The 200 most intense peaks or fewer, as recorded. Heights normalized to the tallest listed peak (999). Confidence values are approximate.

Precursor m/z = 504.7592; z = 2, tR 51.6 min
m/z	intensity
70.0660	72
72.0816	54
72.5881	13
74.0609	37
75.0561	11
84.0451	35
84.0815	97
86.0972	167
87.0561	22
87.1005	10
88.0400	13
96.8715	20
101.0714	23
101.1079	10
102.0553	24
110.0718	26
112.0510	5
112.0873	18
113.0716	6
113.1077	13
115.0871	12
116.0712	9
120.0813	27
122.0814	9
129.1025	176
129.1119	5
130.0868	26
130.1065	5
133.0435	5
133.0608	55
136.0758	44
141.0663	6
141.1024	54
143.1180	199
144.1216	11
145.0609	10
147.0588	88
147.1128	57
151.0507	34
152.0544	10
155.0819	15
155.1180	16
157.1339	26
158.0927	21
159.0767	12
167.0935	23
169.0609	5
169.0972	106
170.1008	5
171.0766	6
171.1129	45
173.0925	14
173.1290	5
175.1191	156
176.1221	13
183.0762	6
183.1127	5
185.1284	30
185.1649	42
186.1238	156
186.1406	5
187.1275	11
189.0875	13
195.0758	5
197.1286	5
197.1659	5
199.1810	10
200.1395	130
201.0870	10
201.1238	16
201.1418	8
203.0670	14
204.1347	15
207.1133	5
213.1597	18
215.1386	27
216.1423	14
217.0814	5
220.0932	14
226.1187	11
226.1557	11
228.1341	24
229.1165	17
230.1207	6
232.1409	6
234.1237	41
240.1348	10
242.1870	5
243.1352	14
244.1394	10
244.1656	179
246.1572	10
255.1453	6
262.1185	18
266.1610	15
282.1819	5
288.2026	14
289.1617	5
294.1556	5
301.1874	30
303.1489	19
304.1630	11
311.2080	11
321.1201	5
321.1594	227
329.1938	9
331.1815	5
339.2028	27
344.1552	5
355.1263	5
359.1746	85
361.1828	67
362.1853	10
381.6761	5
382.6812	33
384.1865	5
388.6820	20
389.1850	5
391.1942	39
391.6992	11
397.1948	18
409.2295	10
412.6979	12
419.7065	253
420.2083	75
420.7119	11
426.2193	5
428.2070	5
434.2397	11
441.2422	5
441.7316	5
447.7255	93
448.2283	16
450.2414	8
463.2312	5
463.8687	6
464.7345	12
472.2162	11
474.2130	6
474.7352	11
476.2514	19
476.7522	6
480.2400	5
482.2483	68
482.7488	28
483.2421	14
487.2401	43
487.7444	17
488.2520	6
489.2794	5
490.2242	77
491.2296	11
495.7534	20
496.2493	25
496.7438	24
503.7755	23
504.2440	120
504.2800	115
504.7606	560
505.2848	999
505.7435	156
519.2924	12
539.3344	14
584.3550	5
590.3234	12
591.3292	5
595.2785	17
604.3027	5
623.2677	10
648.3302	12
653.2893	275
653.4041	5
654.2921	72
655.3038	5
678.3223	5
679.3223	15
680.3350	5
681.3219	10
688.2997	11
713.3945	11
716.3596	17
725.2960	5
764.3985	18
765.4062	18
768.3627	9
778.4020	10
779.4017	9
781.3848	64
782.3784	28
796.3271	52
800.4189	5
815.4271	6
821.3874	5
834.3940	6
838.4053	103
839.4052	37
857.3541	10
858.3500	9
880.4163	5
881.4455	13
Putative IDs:
  GIK(cam)YEGER (confidence 75%)
Measured neutral mass: 1007.504 Da
What each peak is:
175.1191 → y1
304.1630 → y2
361.1828 → y3
490.2242 → y4
653.2893 → y5
838.4053 → y6
419.7065 → y6++
476.2514 → y7++
171.1129 → b2
519.2924 → b4
648.3302 → b5
834.3940 → b7
158.0927 → y1-NH3
344.1552 → y3-NH3
472.2162 → y4-H2O
339.2028 → b3-NH3
143.1180 → a2
495.7534 → precursor-H2O++
496.2493 → precursor-NH3++
504.7606 → precursor++
84.0451 → Imm-E-H2O
86.0972 → Imm-L/I
102.0553 → Imm-E
112.0873 → Imm-R-NH3
129.1119 → Imm-R
136.0758 → Imm-Y
87.1005 → Imm-L/I M+1
144.1216 → a2 M+1
176.1221 → y1 M+1
362.1853 → y3 M+1
420.2083 → y6++ M+1
420.7119 → y6++ M+2
476.7522 → y7++ M+1
491.2296 → y4 M+1
654.2921 → y5 M+1
839.4052 → y6 M+1

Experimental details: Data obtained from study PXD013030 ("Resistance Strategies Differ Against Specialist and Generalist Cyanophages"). The digest was prepared with trypsin. Data were collected with HCD fragmentation on Q Exactive.